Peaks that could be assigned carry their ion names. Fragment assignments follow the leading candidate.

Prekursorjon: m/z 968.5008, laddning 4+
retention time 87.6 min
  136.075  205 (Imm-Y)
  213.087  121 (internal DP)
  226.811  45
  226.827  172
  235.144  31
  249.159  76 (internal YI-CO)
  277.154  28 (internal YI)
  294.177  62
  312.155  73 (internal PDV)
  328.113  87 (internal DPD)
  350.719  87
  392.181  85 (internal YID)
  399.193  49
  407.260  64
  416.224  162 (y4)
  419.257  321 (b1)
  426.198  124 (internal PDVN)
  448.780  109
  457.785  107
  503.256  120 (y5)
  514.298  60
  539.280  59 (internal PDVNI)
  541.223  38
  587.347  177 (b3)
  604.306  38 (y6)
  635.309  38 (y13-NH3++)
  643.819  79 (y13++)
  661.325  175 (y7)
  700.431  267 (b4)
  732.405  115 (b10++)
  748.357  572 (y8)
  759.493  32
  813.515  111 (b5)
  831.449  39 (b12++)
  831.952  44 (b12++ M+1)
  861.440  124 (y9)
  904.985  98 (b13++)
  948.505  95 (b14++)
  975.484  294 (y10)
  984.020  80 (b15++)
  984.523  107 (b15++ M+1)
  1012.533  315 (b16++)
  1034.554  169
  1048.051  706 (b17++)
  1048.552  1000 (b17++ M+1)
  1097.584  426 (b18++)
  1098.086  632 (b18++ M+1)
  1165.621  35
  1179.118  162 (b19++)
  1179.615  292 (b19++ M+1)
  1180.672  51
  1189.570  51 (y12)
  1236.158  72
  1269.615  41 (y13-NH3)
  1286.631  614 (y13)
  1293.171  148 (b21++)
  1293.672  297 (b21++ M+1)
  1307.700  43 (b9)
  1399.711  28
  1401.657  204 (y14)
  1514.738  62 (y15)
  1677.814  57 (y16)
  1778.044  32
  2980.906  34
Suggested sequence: [TMTpro]-NPALITMFDRPTFSAGAVYIDPDVNISGTSPSGR
Assignment confidence: very strong, 99%
Mods: a TMTpro tag on the N-terminus
Calculated mass: 3869.9583 Da
Explained intensity: 88%
Backbone bonds with an ion: 24 of 33
Neutral mass: 3869.974 Da
Residues whose order the peaks leave open: P2-A3, T6-D9, P11-T12, D23-V24, P31-R34

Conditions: The proteins underwent trypsin digestion. Spectra were acquired on Orbitrap Fusion Lumos.